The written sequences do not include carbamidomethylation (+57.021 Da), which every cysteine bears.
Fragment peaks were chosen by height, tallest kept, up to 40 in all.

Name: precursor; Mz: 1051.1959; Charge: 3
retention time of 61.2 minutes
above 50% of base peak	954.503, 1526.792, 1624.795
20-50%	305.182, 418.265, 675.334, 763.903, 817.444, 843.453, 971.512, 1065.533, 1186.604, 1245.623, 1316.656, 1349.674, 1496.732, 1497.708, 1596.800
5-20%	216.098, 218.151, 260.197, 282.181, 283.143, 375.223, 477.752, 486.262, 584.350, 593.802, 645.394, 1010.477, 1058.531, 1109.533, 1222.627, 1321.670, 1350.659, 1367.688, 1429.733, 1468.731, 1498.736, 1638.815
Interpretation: LNRVTCVQSQYFQPLAYQHGDQVLSAK with an M+1 precursor
Reliability: 90%
Also possible: none found
Mods: only the fixed ones | Formula: C139H216N40O42S | Calculated monoisotopic mass: 3149.5717 Da | Neutral mass: 3150.566 Da (M+1 peak) | Order taken from the database: L1-T5, C6-V7, Y17-Q18, G20-D21, Q22-V23, A26-K27
Assignments: 218.151 [y2 +AK], 305.182 [y3 +S], 418.265 [y4 +L], 645.394 [y6 +QV], 817.444 [y8 +GD], 954.503 [y9 +H], 477.752 [y9^2], 1245.623 [y11 +YQ], 1316.656 [y12 +A], 1429.733 [y13 +L], 1526.792 [y14 +P], 763.903 [y14^2], 584.350 [b5], 843.453 [b7 +CV], 971.512 [b8 +Q], 486.262 [b8^2], 1058.531 [b9 +S], 1186.604 [b10 +Q], 593.802 [b10^2], 1349.674 [b11 +Y], 675.334 [b11^2], 1496.732 [b12 +F], 1624.795 [b13 +Q], 1065.533 [y10-NH3], 1321.670 [a11], 1468.731 [a12], 1596.800 [a13], 216.098 [int(QS)], 282.181 [int(PLA)]

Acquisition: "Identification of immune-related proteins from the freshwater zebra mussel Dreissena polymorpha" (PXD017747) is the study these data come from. The sample was obtained from Dreissena polymorpha. Peptides were generated by digestion with trypsin. Mass spectrometer: Q Exactive HF.